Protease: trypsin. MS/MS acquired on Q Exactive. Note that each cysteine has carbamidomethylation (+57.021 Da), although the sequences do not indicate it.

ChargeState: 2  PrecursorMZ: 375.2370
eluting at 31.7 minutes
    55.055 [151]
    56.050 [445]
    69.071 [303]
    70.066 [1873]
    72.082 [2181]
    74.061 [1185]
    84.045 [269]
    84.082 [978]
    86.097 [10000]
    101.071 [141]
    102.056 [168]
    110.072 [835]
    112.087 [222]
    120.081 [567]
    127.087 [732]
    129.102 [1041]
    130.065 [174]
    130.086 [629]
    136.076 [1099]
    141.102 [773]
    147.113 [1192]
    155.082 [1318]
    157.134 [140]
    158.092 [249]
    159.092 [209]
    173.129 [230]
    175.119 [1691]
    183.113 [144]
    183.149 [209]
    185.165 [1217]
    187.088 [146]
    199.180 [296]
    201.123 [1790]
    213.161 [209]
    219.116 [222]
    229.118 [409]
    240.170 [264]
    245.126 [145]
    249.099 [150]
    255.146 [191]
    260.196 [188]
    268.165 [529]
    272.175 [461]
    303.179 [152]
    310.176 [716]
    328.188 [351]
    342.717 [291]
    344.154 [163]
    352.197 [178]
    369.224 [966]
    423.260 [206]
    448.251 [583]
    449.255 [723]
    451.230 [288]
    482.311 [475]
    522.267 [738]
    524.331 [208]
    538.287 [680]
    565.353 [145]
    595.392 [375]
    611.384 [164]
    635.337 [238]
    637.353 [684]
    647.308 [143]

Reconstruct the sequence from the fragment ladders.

Neutral precursor mass: 748.459 Da, from m/z 375.2370 at charge 2+.

y ions in order from the C-terminus, measured from water plus a proton (19.018):
y1 175.119: +156.101 = R
y2 272.175: +97.056 = P
y3 369.224: +97.049 = P
y4 482.311: +113.087 = L/I
y5 595.392: +113.081 = L/I
Delta (MH+ - last y): 154.07 = a mass that would fit G + P

In the b series, reading runs from the N-terminus and begins at a proton (1.007):
b2 155.082: +154.075 = a mass that would fit G + P
b3 268.165: +113.083 = L/I

Sequence with mass gaps: [154.075]LLPPR. L = Leu or Ile.

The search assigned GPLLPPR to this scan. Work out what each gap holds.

GP accounts for the 154.075 gap (calc. 154.074).
Calculated mass 748.460 Da; observed 748.459 Da.

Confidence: very high
Fragment matches: 175.12 = y1; 272.18 = y2; 369.22 = y3; 482.31 = y4; 595.39 = y5; 155.08 = b2; 268.17 = b3; 158.09 = y1-NH3; 255.15 = y2-NH3; 352.20 = y3-NH3; 127.09 = a2; 240.17 = a3; 70.07 = immonium P; 86.10 = immonium L/I; 112.09 = immonium R-NH3